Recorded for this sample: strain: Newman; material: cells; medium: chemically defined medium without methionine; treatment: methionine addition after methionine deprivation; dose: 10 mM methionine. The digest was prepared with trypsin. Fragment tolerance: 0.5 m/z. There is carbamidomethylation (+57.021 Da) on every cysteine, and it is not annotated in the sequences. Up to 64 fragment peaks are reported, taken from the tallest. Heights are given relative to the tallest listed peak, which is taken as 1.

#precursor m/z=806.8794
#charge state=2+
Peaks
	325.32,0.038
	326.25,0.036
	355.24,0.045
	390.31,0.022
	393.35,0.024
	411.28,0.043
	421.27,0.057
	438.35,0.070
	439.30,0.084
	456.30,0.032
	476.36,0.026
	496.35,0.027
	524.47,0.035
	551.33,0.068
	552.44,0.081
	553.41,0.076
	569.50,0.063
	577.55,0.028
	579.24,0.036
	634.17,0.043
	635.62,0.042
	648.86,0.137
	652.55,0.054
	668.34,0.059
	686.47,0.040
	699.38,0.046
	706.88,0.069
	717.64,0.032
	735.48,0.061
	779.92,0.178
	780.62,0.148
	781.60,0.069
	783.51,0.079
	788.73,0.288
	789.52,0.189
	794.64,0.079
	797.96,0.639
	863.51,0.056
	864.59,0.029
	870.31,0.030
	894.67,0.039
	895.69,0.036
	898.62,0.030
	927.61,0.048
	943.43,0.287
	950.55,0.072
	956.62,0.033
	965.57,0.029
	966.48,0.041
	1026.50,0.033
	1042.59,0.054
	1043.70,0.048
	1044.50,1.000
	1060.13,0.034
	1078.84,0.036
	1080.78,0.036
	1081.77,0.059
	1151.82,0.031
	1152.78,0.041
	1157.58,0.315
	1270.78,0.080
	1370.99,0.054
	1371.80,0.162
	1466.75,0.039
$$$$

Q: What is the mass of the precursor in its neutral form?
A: Subtract 1.00728 from the m/z and multiply the result by 2: 1611.744 Da.

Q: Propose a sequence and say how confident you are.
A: QLTLITCDDYNEK - confident

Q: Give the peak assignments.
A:
1044.50	y8+
797.96	precursor-H2O++
1157.58	y9+
943.43	y7+
1371.80	y11+
439.30	b4-NH3+
552.44	b5-NH3+
1270.78	y10+
783.51	y6+
553.41	y4+
438.35	b4-H2O+
569.50	b5+
668.34	y5+
652.55	b6-H2O+
1042.59	b9-H2O+
927.61	b8-H2O+
686.47	y11++
1466.75	b12+
325.32	b3-H2O+
1026.50	y8-H2O+
456.30	b4+
390.31	y3+

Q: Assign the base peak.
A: Ion y8+ is the peak at m/z 1044.50: the last 8 residues (TCDDYNEK), charge 1+.